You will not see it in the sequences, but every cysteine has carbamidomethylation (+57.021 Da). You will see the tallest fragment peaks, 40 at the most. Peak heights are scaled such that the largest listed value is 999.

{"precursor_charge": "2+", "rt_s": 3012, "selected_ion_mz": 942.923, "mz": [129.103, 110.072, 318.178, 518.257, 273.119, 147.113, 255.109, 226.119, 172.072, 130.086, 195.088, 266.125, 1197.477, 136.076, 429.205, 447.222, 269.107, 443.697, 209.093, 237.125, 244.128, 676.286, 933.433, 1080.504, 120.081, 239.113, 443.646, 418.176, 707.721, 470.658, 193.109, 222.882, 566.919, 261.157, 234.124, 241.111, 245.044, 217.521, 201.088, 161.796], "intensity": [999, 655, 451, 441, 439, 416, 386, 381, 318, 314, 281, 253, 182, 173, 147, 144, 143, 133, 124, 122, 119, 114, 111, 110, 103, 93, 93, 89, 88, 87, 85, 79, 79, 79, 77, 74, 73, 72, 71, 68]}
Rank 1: GNTYMHTFMNAVAEGNK
Confidence in the match: secure
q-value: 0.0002
Observed mass: 1883.831 Da
Stretches of unproven order: G1-N2, Y4-T7, M9-N10, A11-V12
Peak annotations:
- imm H, 110.072
- imm F, 120.081
- y1-H2O, 129.103
- y1-NH3, 130.086
- imm Y, 136.076
- y1, 147.113
- b2, 172.072
- internal-AE, 201.088
- internal-HT, 239.113
- internal-MH-CO, 241.111
- y2-NH3, 244.128
- b3-H2O, 255.109
- y2, 261.157
- internal-MH, 269.107
- b3, 273.119
- y3, 318.178
- b4-H2O, 418.176
- y4-H2O, 429.205
- y4, 447.222
- y5, 518.257
- y9, 933.433
- y10, 1080.504
- b10, 1197.477

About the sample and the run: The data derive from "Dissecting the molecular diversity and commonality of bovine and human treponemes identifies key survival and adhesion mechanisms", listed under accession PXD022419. Enzyme: trypsin. Data acquired on Q Exactive.